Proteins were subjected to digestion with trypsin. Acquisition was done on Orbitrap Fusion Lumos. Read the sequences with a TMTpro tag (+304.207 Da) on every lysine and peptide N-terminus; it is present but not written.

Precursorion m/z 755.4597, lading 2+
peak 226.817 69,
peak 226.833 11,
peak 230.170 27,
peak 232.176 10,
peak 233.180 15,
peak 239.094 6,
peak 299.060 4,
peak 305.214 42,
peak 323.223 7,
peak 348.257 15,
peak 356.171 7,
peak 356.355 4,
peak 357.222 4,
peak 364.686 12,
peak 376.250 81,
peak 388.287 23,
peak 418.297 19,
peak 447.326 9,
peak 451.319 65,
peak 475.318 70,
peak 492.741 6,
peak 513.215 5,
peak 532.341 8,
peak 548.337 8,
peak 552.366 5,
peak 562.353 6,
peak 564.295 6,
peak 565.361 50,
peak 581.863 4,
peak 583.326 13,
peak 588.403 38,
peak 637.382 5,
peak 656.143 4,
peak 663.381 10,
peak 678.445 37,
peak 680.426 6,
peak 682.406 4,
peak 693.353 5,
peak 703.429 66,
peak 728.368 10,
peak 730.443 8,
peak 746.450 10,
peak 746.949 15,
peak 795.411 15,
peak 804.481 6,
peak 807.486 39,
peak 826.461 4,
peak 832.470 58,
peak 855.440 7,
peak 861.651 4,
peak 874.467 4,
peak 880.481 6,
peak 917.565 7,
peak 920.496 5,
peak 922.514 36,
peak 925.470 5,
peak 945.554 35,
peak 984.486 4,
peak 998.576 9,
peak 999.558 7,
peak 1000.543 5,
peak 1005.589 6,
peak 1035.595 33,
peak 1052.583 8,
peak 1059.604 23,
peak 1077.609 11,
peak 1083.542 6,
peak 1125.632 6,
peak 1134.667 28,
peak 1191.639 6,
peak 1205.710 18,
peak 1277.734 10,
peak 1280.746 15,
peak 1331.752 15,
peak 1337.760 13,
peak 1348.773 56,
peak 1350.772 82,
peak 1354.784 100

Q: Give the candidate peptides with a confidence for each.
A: AVLDELNK [confident]

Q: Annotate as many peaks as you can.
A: 305.214 (intact tag), 348.257 (a(1)), 376.250 (b(1)), 447.326 (a(2)), 451.319 (y(1)), 475.318 (b(2)), 548.337 (y(2)-NH3), 565.361 (y(2)), 588.403 (b(3)), 678.445 (y(3)), 703.429 (b(4)), 746.450 (prec-H2O 2+), 746.949 (prec-NH3 2+), 804.481 (a(5)), 807.486 (y(4)), 832.470 (b(5)), 917.565 (a(6)), 922.514 (y(5)), 945.554 (b(6)), 1035.595 (y(6)), 1059.604 (b(7)), 1134.667 (y(7))

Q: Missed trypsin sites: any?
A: Missed sites: 0.

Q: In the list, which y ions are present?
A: y1, y2, y3, y4, y5, y6 and y7.

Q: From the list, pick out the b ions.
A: b1, b2, b3, b4, b5, b6 and b7.